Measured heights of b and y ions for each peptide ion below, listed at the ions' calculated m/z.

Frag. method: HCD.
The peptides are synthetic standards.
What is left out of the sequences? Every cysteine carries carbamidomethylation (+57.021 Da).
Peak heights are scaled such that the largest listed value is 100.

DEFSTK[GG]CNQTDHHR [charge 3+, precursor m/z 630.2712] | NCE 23
175.119:4.0 y1
225.122:6.0 y3^2
245.077:58.0 b2
392.145:15.0 b3
449.237:4.0 y3
454.210:2.0 y7^2
479.177:4.0 b4
534.225:10.0 y8^2
655.294:17.0 y9^2
665.311:6.0 y5
705.818:23.0 y10^2
749.334:97.0 y11^2
822.868:100.0 y12^2
857.847:4.0 b13^2

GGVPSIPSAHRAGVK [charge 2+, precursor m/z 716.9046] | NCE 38
147.113:5.0 y1
214.119:5.0 b3
311.171:2.0 b4
374.240:1.0 y4
398.203:2.0 b5
413.238:3.0 y8^2
461.764:22.0 y9^2
511.287:1.0 b6
518.307:3.0 y10^2
530.341:3.0 y5
610.349:4.0 y12^2
667.400:6.0 y6
738.437:3.0 y7
825.469:8.0 y8
922.522:100.0 y9
1035.606:5.0 y10
1122.638:8.0 y11
1219.691:14.0 y12

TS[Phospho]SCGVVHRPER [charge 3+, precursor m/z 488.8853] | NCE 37
175.119:24.0 y1
279.161:4.0 y4^2
304.162:3.0 y2
347.691:16.0 y5^2
397.225:24.0 y6^2
401.214:19.0 y3
446.759:11.0 y7^2
475.270:100.0 y8^2
555.285:74.0 y9^2
598.801:15.0 y10^2
793.443:3.0 y6

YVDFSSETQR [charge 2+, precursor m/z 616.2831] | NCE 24
175.119:2.0 y1
263.139:33.0 b2
303.178:1.0 y2
378.166:21.0 b3
404.225:4.0 y3
525.234:3.0 b4
533.268:3.0 y4
534.751:2.0 y9^2
612.266:2.0 b5
620.300:15.0 y5
707.332:31.0 y6
854.400:20.0 y7
969.427:100.0 y8
1068.496:5.0 y9

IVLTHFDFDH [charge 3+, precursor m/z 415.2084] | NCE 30
156.077:85.0 y1
213.160:73.0 b2
271.104:16.0 y2
409.167:100.0 y6^2
418.172:16.0 y3
459.691:51.0 y7^2
516.233:34.0 y8^2
533.199:25.0 y4
565.767:10.0 y9^2
680.267:66.0 y5
817.326:24.0 y6
918.374:21.0 y7

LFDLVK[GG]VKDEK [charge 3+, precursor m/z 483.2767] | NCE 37
147.113:37.0 y1
261.160:18.0 b2
276.155:79.0 y2
376.187:54.0 b3
391.182:48.0 y3
430.745:14.0 y6^2
480.280:35.0 y7^2
489.271:1.0 b4
519.277:62.0 y4
536.822:22.0 y8^2
594.335:25.0 y9^2
618.346:75.0 y5
651.359:1.0 b10^2
667.869:11.0 y10^2
860.484:100.0 y6
959.552:46.0 y7
1072.636:8.0 y8
1187.663:7.0 y9

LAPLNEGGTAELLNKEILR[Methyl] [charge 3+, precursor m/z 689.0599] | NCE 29
185.128:7.8 b2
189.135:5.9 y1
282.181:3.9 b3
506.829:5.9 y8^2
544.345:7.8 y4
657.393:3.9 y11^2
672.440:3.9 y5
685.904:7.8 y12^2
714.414:39.2 y13^2
778.936:23.5 y14^2
786.483:11.8 y6
835.957:100.0 y15^2
892.499:33.4 y16^2
899.567:7.8 y7
941.026:53.0 y17^2
976.544:3.9 y18^2
1012.651:5.9 y8
1141.694:3.9 y9
1212.731:3.9 y10

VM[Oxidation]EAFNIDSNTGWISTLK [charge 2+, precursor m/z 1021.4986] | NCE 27
147.113:30.4 y1
247.111:39.2 b2
260.197:17.7 y2
361.245:19.0 y3
376.154:35.4 b3
447.191:41.8 b4
448.277:63.3 y4
561.361:25.3 y5
594.259:11.4 b5
708.302:24.0 b6
804.461:12.7 y7
821.386:29.1 b7
905.509:17.7 y8
936.413:11.4 b8
1019.552:15.2 y9
1106.584:26.6 y10
1221.611:100.0 y11
1334.695:35.4 y12
1448.738:46.8 y13
1595.806:48.1 y14
1666.844:15.2 y15
1795.886:19.0 y16

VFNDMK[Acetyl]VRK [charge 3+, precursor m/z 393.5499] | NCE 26
147.113:4.0 y1
247.144:5.0 b2
286.698:2.0 y4^2
303.214:7.0 y2
352.218:17.0 y5^2
402.282:13.0 y3
409.731:13.0 y6^2
466.753:68.0 y7^2
540.287:100.0 y8^2
572.388:18.0 y4
703.428:18.0 y5
818.455:21.0 y6
932.498:7.0 y7

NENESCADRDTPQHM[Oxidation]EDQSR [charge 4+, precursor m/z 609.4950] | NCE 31
175.119:6.0 y1
244.093:51.0 b2
358.136:7.0 b3
390.210:24.0 y3
459.690:34.0 y7^2
505.237:11.0 y4
505.892:7.0 y12^3
544.234:18.0 y13^3
567.913:22.0 y14^3
572.246:33.0 y9^2
601.234:20.0 b15^3
621.257:30.0 y15^3
622.770:37.0 y10^2
634.279:29.0 y5
650.267:71.0 y16^3
693.281:45.0 y17^3
731.296:100.0 y18^3
758.334:12.0 y12^2
774.310:16.0 y19^3
781.315:25.0 y6
815.847:6.0 y13^2
851.366:11.0 y14^2
918.373:14.0 y7
931.381:10.0 y15^2
974.897:22.0 y16^2
1039.419:6.0 y17^2

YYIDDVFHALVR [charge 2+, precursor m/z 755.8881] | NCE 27
175.119:16.0 y1
274.187:9.0 y2
327.134:100.0 b2
371.722:2.0 y6^2
387.271:12.0 y3
421.256:4.0 y7^2
440.218:10.0 b3
458.309:27.0 y4
478.769:11.0 y8^2
536.283:21.0 y9^2
555.245:10.0 b4
592.825:90.0 y10^2
595.367:42.0 y5
670.272:12.0 b5
674.356:43.0 y11^2
742.436:70.0 y6
769.340:6.0 b6
841.504:27.0 y7
916.409:2.0 b7
956.531:31.0 y8
1053.468:7.0 b8
1071.558:85.0 y9
1124.505:5.0 b9
1184.642:69.0 y10
1237.589:5.0 b10
1336.657:6.0 b11
1347.706:4.0 y11

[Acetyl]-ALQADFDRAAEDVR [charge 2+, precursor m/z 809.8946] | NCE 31
175.119:8.0 y1
227.139:3.0 b2
274.187:100.0 y2
355.198:2.0 b3
389.214:2.0 y3
408.720:11.0 y7^2
426.235:1.0 b4
539.767:14.0 y9^2
541.262:1.0 b5
660.331:2.0 y6
816.432:1.0 y7
959.458:2.0 b8
1101.532:1.0 b10
1230.575:3.0 b11
1345.602:42.0 b12